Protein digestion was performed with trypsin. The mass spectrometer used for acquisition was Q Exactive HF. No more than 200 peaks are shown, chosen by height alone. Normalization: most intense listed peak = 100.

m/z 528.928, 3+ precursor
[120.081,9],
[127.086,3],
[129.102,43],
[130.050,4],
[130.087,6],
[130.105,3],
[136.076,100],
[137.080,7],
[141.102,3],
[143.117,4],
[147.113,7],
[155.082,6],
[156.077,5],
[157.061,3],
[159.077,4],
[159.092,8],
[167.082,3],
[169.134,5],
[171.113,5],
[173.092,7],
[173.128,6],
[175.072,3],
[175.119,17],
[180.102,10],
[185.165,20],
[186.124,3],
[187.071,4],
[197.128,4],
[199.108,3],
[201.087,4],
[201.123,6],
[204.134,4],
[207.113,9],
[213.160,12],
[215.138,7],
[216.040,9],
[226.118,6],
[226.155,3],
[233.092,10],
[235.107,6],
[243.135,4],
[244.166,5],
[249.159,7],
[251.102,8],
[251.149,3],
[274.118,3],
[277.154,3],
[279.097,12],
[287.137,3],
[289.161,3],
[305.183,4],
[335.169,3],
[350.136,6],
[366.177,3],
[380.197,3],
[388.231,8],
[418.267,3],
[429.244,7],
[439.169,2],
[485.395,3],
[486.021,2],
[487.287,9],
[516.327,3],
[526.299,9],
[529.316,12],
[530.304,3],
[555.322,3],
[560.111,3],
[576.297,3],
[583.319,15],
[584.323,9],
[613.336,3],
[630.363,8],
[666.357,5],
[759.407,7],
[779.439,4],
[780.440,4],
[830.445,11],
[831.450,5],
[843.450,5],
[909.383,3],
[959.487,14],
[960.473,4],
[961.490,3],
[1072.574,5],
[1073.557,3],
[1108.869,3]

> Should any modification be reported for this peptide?
No, none to report.

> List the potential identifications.
* YDAYLEAENKVNR, almost certain, 99%

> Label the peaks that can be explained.
  175.119 y1
  289.161 y2
  388.231 y3
  516.327 y4
  630.363 y5
  759.407 y6
  830.445 y7
  959.487 y8
  1072.574 y9
  279.097 b2
  350.136 b3
  613.336 y5-NH3
  251.102 a2
  136.076 immonium Y
  137.080 immonium Y iso1
  831.450 y7 iso1

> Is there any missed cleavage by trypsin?
1 altogether: after K10.

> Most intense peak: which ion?
m/z 136.076: immonium Y, the immonium ion of tyrosine.

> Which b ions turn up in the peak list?
b2 and b3.

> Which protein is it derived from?
Fungal specific transcription factor domain family protein (AnigIFM63604_002815, A0A254UIB8, Aspergillus niger), residues 241 to 253; it is shared, with other genes numbering 9.